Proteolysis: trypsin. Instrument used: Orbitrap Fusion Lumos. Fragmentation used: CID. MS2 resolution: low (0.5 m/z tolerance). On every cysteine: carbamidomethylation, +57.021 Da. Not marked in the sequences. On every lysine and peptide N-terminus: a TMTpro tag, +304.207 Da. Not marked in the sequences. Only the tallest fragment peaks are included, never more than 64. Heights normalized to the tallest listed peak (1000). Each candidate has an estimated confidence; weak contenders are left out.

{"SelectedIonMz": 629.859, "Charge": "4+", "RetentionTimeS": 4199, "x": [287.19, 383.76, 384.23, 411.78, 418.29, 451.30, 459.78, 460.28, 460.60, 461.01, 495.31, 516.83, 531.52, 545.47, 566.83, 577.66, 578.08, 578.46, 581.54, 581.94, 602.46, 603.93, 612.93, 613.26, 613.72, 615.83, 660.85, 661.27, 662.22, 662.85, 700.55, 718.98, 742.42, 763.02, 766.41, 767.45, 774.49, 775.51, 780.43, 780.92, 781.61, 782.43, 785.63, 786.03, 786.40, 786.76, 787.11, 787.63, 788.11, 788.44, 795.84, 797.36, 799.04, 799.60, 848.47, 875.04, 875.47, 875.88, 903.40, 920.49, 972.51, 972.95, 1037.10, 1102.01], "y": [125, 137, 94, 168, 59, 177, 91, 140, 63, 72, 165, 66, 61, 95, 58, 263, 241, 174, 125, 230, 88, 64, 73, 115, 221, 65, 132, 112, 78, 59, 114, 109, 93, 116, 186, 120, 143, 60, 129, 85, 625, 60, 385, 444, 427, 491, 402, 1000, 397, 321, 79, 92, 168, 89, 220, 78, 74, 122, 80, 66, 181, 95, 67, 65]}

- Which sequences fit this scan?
  1) ILAGDKNYITMDELRR | near certain

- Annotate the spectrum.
  y4(2+) (287.19), b1 (418.29), b2 (531.52), y11(3+) (581.94), b3 (602.46), b6(2+) (603.93), b7(2+) (660.85), y14(3+) (662.85), y15(3+) (700.55), b8(2+) (742.42), b5 (774.49), b5 13C (775.51), b15(3+) (781.61), b9(2+) (799.04), y7-17 (903.40), y7 (920.49), b12(2+) (972.51), b13(2+) (1037.10)

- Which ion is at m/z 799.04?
  m/z 799.04 = b9(2+); the first 9 residues (ILAGDKNYI), charge 2+.

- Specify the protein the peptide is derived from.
  Alpha-actinin-1 (ACTN1, P12814), residues 835 to 850.

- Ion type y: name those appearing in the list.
  y4, y7, y11, y14 and y15.

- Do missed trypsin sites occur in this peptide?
  2 skipped, after K6 and R15.